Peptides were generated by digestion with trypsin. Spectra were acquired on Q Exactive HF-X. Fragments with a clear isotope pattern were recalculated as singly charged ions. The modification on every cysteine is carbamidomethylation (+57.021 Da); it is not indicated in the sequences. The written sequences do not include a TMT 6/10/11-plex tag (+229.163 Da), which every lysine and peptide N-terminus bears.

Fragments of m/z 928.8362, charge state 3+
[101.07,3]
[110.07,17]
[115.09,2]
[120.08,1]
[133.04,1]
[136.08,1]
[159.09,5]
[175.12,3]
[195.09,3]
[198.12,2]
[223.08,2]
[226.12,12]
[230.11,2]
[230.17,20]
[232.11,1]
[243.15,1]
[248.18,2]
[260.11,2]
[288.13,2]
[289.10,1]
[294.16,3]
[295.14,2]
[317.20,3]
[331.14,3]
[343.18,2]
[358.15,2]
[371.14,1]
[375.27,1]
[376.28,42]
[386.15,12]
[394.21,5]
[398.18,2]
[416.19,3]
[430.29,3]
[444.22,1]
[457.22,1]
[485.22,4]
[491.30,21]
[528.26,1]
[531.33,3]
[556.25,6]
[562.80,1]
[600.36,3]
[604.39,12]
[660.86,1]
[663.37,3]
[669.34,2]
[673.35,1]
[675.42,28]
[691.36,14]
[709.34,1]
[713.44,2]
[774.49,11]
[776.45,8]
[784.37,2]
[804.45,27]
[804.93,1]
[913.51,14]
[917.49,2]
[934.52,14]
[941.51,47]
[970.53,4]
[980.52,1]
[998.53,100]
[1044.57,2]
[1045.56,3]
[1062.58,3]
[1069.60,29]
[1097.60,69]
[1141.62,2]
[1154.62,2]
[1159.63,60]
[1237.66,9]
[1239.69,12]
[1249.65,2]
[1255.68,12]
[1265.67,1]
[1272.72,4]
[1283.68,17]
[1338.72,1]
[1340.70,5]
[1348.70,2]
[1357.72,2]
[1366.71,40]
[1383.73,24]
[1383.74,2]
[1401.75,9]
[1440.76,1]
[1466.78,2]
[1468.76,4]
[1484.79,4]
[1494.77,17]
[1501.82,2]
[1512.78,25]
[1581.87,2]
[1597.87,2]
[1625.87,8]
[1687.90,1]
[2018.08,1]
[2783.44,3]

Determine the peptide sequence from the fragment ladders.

The precursor ion (m/z 928.8362, charge 3+) has a neutral mass of 2783.487 Da.

For the y series, read from the C-terminus and start from water plus a proton (19.018):
y1 376.28: +357.26 = K(+229.16)
y2 491.30: +115.02 = D
y3 604.39: +113.09 = L/I
y4 675.42: +71.03 = A
y5 774.49: +99.07 = V
y6 934.52: +160.03 = C(+57.02)
y7 1062.58: +128.06 = Q
y8 1159.63: +97.05 = P
y9 1272.72: +113.09 = L/I
y11 1501.82: +229.10 = perhaps Q + T (order unknown)
y12 1687.90: +186.08 = W
The whole peptide (MH+) lies 1096.59 above the last y ion, matching a gap that this step does not resolve

Series: b; read from: N-terminus; start: a proton (1.007):
b1 317.20: +316.19 = S with the terminal +229.16
b2 430.29: +113.09 = L/I
b3 531.33: +101.04 = T
b4 691.36: +160.03 = C(+57.02)
b5 804.45: +113.09 = L/I
b6 941.51: +137.06 = H
b7 998.53: +57.02 = G
b8 1097.60: +99.07 = V
b9 1283.68: +186.08 = W
b11 1512.78: +229.10 = perhaps Q + T (order unknown)
b12 1625.87: +113.09 = L/I

Partial sequence: SLTCLHGVW<229.10>LPQCVALDK. Mass does not tell L from I, so L stands for either.

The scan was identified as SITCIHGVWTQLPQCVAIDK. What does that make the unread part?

TQ accounts for the 229.10 gap (calc. 229.106).
Peptide mass: 2783.487 Da (calculated).

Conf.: secure, 99%
Marked peaks: 101.07 imm(Q) | 110.07 imm(H) | 133.04 imm(C(cam)) | 159.09 imm(W) | 195.09 internal-HG | 198.12 internal-PQ-CO | 226.12 internal-PQ | 230.11 internal-TQ | 230.17 intact tag | 232.11 internal-CV-CO | 260.11 internal-CV | 288.13 internal-WT | 289.10 internal-QC | 294.16 internal-HGV | 317.20 b1 | 331.14 internal-CVA | 343.18 internal-GVW | 376.28 y1 | 386.15 internal-PQC | 398.18 internal-WTQ-H2O | 416.19 internal-WTQ | 430.29 b2 | 444.22 internal-GVWT | 485.22 internal-PQCV | 491.30 y2 | 531.33 b3 | 556.25 internal-PQCVA | 604.39 y3 | 663.37 a4 | 669.34 internal-PQCVAI | 673.35 b4-H2O | 675.42 y4 | 691.36 b4 | 774.49 y5 | 776.45 a5 | 804.45 b5 | 804.93 b12-NH3^2 | 913.51 a6 | 917.49 y6-NH3 | 934.52 y6 | 941.51 b6 | 970.53 a7 | 980.52 b7-H2O | 998.53 b7 | 1044.57 y7-H2O | 1045.56 y7-NH3 | 1062.58 y7 | 1069.60 a8 | 1097.60 b8 | 1141.62 y8-H2O | 1159.63 y8 | 1255.68 y9-NH3 | 1265.67 b9-H2O | 1272.72 y9 | 1283.68 b9 | 1366.71 b10-H2O | 1383.74 y10-NH3 | 1484.79 y11-NH3 | 1494.77 b11-H2O | 1501.82 y11 | 1512.78 b11 | 1597.87 a12 | 1625.87 b12 | 1687.90 y12